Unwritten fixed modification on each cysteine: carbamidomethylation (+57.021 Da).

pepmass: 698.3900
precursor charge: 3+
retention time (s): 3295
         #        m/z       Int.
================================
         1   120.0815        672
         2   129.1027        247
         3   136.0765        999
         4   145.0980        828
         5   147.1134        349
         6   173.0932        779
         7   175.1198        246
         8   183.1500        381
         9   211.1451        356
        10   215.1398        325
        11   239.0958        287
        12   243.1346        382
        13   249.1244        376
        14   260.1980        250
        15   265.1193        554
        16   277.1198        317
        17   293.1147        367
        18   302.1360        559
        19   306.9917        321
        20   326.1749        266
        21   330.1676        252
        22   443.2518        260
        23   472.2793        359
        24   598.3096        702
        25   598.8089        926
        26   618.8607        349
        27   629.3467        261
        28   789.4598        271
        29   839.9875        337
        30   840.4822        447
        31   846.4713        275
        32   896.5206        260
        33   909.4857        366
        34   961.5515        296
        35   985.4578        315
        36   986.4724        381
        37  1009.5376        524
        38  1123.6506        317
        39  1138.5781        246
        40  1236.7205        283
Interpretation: TAELTDLLIQQNHIGSVIK, 0.90
Elemental formula: C92H157N25O30
Mass error: -2.2 ppm
Backbone bonds with an ion: 7 of 18
Source protein: BRCA2 and CDKN1A-interacting protein (BCCIP, Q9P287)
Residues: 89-107
Protein's organism: Homo sapiens
Order not shown by the fragments: T1-A2, D6-L8, I9-V17
Explained peaks: 129.1027 = y1-H2O | 145.0980 = a2 | 147.1134 = y1 | 173.0932 = b2 | 215.1398 = y4-NH3 2+ | 260.1980 = y2 | 302.1360 = b3 | 330.1676 = LTD internal | 443.2518 = LTDL internal | 618.8607 = y11 2+ | 789.4598 = y14 2+ | 839.9875 = y15 2+ | 840.4822 = y15 2+ isotope | 896.5206 = y16 2+ | 1236.7205 = y11

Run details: Biological source: Homo sapiens. Acquired with HCD fragmentation.